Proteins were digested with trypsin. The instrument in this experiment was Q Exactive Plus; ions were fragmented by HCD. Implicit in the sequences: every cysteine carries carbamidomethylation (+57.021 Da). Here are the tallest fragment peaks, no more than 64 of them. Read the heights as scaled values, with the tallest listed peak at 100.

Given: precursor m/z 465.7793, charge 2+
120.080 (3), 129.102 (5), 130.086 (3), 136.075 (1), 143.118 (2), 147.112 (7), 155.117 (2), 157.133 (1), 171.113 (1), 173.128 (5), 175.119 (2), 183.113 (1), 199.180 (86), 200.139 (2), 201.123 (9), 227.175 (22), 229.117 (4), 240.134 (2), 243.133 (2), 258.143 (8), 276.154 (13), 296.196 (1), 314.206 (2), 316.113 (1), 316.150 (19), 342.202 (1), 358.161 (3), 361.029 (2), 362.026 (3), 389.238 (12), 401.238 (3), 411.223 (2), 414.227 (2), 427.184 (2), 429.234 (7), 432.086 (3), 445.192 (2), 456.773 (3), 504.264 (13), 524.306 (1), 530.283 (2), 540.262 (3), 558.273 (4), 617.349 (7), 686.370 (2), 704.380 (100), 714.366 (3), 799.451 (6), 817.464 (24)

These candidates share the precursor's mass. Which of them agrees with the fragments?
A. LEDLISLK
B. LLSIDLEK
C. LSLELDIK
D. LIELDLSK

B, LLSIDLEK. Matched fragment ions of the b and y series: 4 for A, 9 for B, 5 for C and 4 for D.

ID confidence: 99%
Assignments:
  147.112 y1
  276.154 y2
  389.238 y3
  504.264 y4
  617.349 y5
  704.380 y6
  817.464 y7
  227.175 b2
  314.206 b3
  129.102 y1-H2O
  130.086 y1-NH3
  258.143 y2-H2O
  686.370 y6-H2O
  799.451 y7-H2O
  296.196 b3-H2O
  524.306 b5-H2O
  199.180 a2
  456.773 precursor-H2O++
  173.128 LS-CO internal
  183.113 LS-H2O internal
  201.123 LS internal
  229.117 ID internal
  243.133 LE internal
  316.150 SID internal
  342.202 IDL internal
  358.161 DLE internal
  429.234 LSID internal